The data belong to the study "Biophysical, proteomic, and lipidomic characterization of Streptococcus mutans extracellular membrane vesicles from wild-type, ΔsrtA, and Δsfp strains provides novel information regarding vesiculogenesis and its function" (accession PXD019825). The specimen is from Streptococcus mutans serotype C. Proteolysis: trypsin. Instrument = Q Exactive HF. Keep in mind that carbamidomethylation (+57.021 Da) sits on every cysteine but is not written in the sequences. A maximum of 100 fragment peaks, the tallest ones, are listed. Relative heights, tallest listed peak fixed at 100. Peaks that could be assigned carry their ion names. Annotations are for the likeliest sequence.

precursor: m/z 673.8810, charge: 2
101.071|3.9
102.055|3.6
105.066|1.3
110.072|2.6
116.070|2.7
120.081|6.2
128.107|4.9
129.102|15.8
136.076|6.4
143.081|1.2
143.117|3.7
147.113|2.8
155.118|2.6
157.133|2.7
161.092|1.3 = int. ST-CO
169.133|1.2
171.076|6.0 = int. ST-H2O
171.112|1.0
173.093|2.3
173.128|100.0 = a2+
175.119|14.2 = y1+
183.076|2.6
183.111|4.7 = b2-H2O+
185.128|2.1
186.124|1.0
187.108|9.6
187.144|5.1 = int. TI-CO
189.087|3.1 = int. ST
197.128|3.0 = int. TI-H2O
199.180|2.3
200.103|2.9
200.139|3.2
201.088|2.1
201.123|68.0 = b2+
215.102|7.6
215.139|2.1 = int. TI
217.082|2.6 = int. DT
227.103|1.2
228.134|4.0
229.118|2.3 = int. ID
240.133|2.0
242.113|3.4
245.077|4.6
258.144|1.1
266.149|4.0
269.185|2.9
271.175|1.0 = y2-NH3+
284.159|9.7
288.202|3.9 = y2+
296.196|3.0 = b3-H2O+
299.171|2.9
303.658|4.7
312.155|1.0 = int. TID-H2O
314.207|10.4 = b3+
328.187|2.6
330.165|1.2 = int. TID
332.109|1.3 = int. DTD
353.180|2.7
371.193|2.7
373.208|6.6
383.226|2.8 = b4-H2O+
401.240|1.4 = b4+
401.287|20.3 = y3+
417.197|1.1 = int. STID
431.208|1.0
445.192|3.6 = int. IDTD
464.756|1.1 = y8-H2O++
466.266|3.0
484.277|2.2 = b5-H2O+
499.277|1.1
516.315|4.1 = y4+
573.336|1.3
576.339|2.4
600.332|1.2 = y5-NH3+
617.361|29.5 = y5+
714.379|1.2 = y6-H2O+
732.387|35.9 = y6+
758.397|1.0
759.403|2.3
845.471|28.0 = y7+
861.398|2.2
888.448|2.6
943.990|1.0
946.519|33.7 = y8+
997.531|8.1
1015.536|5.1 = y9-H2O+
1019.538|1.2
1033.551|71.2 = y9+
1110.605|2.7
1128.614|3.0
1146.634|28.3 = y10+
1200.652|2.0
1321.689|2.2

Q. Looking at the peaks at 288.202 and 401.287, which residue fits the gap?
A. Difference 113.085, in line with leucine or isoleucine (L/I) (residue mass 113.084).

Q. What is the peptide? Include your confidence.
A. SIISTIDTDLLR
Reliability: near certain
Next best: none close

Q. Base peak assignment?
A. The ion a2+ accounts for m/z 173.128: the first 2 residues (SI), charge 1+, minus CO.

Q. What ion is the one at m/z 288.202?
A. m/z 288.202 represents y2+, namely the last 2 residues (LR), charge 1+.

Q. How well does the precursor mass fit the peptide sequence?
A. Theory gives m/z 673.8799; the error is then +1.6 ppm.

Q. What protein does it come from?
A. Penicillin-binding protein PBP1B (pbp1b, A0AAX1K2I8), residues 109 to 120.